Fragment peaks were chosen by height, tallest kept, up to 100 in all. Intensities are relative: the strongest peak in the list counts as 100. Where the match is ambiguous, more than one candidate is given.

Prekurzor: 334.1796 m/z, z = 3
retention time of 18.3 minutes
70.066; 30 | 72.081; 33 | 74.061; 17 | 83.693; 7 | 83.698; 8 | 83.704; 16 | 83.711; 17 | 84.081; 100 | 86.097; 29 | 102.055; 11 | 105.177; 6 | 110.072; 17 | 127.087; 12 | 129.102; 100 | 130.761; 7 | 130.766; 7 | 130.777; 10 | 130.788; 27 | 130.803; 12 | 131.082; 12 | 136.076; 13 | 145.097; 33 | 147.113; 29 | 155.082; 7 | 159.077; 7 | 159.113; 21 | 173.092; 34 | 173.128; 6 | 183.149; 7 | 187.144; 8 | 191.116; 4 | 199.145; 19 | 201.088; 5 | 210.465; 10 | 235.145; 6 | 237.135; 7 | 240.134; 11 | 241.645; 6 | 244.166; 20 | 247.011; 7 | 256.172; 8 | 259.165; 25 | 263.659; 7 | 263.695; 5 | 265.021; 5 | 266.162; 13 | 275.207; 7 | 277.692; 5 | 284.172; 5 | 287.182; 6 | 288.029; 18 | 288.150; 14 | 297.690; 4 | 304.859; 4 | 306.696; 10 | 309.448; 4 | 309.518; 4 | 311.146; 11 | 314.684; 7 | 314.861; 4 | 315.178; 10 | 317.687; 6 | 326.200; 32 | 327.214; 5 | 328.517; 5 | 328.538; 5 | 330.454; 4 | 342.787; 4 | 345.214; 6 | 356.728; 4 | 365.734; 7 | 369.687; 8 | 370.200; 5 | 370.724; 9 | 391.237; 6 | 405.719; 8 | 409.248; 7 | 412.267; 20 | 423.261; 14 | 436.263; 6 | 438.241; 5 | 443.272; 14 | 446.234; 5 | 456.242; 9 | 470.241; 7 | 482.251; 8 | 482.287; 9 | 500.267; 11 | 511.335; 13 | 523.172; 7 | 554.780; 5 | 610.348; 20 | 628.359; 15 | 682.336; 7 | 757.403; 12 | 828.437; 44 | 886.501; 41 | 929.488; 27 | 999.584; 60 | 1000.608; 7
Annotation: 147.11: y1, 74.06: y1++, 284.17: y2, 500.27: y4, 628.36: y5, 314.68: y5++, 757.40: y6, 828.44: y7, 929.49: y8, 173.09: b2, 129.10: y1-H2O, 266.16: y2-H2O, 370.20: y6-H2O++, 405.72: y7-H2O++, 456.24: y8-H2O++, 155.08: b2-H2O, 145.10: a2, 84.08: imm(K-NH3), 86.10: imm(L/I), 102.06: imm(E), 110.07: imm(H)
Interpretation: ATAEKCLHK
Est. probability: 99%
Modifications: none; Formula: C42H73N13O13S; Precursor mass error: -0.2 ppm; Intensity explained: 38%; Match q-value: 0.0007; Source protein: tRNA selenocysteine 1-associated protein 1 (TRNAU1AP, Q9NX07); Location: 56-64; Organism: Homo sapiens; Measured neutral mass: 999.517 Da; Residues the ladder does not order: C6-L7

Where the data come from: Sample organism: Homo sapiens. Experimental condition: material: lung tumor tissue; clinical group: non-small cell lung carcinoma; extract: MHC class I immunoprecipitation (W6/32), eluted peptides. The spectra come from peptides that were not subjected to protease digestion. These spectra were measured on orbitrap.